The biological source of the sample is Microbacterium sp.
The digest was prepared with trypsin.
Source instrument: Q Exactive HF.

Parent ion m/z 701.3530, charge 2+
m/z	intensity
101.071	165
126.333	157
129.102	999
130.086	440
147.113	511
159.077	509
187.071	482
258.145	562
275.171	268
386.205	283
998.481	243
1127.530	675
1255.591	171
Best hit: DADGGVDRIVEQK (0.90)
Mods: none | Elemental formula: C57H96N18O23 | Theoretical neutral mass: 1400.6896 Da | Error: +1.3 ppm | Bonds covered: 4 of 12 | Protein: Bifunctional protein GlmU (glmU, A0AAD3ZY69) | Residues: 151-163 | Observed mass: 1400.691 Da | Residues the ladder does not order: D1-A2, D3-V10
Peak assignments: imm Q 101.071 | y1-18 129.102 | y1-17 130.086 | y1 147.113 | a2 159.077 | b2 187.071 | y2-17 258.145 | y2 275.171 | y3-18 386.205 | b10 998.481 | b11 1127.530 | b12 1255.591